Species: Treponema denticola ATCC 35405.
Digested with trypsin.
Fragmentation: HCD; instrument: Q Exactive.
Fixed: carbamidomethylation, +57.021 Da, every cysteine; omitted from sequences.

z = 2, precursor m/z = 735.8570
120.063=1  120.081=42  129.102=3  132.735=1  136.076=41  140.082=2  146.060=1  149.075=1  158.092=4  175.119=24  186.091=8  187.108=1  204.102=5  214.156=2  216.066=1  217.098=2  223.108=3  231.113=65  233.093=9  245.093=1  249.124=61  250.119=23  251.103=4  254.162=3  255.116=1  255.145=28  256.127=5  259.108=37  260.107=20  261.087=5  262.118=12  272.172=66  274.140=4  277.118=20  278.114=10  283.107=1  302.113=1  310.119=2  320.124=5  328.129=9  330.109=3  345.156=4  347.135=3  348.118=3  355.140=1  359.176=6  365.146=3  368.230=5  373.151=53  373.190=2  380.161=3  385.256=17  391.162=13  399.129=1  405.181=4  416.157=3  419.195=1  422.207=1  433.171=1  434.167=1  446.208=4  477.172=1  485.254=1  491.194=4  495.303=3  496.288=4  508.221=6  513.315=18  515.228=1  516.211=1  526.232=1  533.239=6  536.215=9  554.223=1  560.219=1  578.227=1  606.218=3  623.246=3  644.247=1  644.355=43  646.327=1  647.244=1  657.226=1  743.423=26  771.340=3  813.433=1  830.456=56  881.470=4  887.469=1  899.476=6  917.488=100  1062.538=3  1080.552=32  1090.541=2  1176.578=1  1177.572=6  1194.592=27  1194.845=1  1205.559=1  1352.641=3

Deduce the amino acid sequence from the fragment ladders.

With m/z 735.8570 and charge 2+, the precursor has a neutral mass of 1469.699 Da.

y series read C-terminus first; origin at water plus a proton (19.018):
y1 175.119: +156.101 = R
y2 272.172: +97.053 = P
y3 385.256: +113.084 = L/I
y4 513.315: +128.059 = Q
y5 644.355: +131.040 = M
y6 743.423: +99.068 = V
y7 830.456: +87.033 = S
y8 917.488: +87.032 = S
y9 1080.552: +163.064 = Y
y10 1194.592: +114.040 = N
MH+ - last y ion: 276.11 = maybe E + F; order not shown

For the b series, read from the N-terminus and start from a proton (1.007):
b2 277.118: +276.111 = maybe E + F; order not shown
b3 391.162: +114.044 = N
b4 554.223: +163.061 = Y

Partial sequence: [276.111 Da]NYSSVMQLPR. Read L as L or I.

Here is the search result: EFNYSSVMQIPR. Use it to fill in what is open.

276.111: EF, 276.111 by calculation
The whole peptide comes to 1469.697 Da, against 1469.699 measured.

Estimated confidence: near certain, 99%
Peak identities: y1 (175.119); y2 (272.172); y3 (385.256); y4 (513.315); y5 (644.355); y6 (743.423); y7 (830.456); y8 (917.488); y9 (1080.552); y10 (1194.592); b2 (277.118); b3 (391.162); b4 (554.223); y1-NH3 (158.092); y2-H2O (254.162); y2-NH3 (255.145); y3-NH3 (368.230); y4-H2O (495.303); y4-NH3 (496.288); y7-NH3 (813.433); y8-H2O (899.476); y9-H2O (1062.538); y10-H2O (1176.578); y10-NH3 (1177.572); b2-H2O (259.108); b3-H2O (373.151); b4-H2O (536.215); b5-H2O (623.246); a2 (249.124); a4 (526.232); int. SV (187.108); int. YS-CO (223.108); int. YS-H2O (233.093); int. NY-CO (250.119); int. YS (251.103); int. SSV-H2O (256.127); int. MQ (260.107); int. FN (262.118); int. SSV (274.140); int. NY (278.114); int. NYS-H2O (347.135); int. VMQ (359.176); int. NYS (365.146); int. MQI (373.190); int. SSVM (405.181); int. SVMQ (446.208); F immonium (120.081); Y immonium (136.076)